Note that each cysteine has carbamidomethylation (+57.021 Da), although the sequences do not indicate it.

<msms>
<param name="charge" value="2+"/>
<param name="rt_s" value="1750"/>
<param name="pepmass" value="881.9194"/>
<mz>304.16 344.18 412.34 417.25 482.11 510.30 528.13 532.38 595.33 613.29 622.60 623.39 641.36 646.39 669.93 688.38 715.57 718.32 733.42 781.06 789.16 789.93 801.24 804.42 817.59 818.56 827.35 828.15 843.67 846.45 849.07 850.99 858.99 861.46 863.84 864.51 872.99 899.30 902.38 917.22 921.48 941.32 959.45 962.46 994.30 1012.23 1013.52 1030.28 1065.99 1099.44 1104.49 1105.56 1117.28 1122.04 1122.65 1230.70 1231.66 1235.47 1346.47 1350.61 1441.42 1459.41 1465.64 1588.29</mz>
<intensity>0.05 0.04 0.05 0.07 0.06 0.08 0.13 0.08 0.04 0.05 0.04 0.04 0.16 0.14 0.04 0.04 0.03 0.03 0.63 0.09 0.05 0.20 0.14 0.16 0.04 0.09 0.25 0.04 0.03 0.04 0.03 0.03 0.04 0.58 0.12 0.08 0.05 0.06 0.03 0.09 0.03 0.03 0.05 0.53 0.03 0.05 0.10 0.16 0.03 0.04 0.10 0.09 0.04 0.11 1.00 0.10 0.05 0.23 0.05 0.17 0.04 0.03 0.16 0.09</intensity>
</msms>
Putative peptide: IALDDICTGASNDIER (very strong)
Elemental formula: C71H119N21O29S; Intensity explained: 71%; Cleavages seen: 13 of 15; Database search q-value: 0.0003; Measured neutral mass: 1761.824 Da; Order not fixed by the main ion series: I1-A2, E15-R16
Fragment ions:
* 304.16 = y2
* 417.25 = y3
* 510.30 = b5-H2O
* 528.13 = b5
* 532.38 = y4
* 613.29 = a6
* 623.39 = b6-H2O
* 641.36 = b6
* 646.39 = y5
* 733.42 = y6
* 781.06 = y14-H2O++
* 789.93 = y14++
* 801.24 = b7
* 804.42 = y7
* 861.46 = y8
* 872.99 = precursor-H2O++
* 902.38 = b8
* 941.32 = b9-H2O
* 959.45 = b9
* 962.46 = y9
* 1030.28 = b10
* 1099.44 = b11-H2O
* 1104.49 = y10-H2O
* 1122.65 = y10
* 1235.47 = y11
* 1346.47 = b13
* 1350.61 = y12
* 1465.64 = y13

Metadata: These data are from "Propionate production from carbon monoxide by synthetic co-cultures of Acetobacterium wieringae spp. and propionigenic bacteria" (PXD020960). Species listed for the study: Acetobacterium wieringae and Anaerotignum neopropionicum DSM 3847. Sample conditions: strain: Acetobacterium wieringae strain JM + Anaerotignum neopropionicum DSM 3847; material: cell pellet; treatment: carbon monoxide with 20 mM acetate; medium: basal medium with 1 mM formate, 0.1 g/L yeast extract, 20 mM acetate, CO/N2/CO2 (50:30:20) headspace; time: day 4; extract: SDS lysate, in-gel trypsin digest; fraction: gel slice 1. Peptides were produced with trypsin as the protease. Setup: LTQ Orbitrap, CID. Fragments were measured at unit resolution, so match them within 0.5 m/z.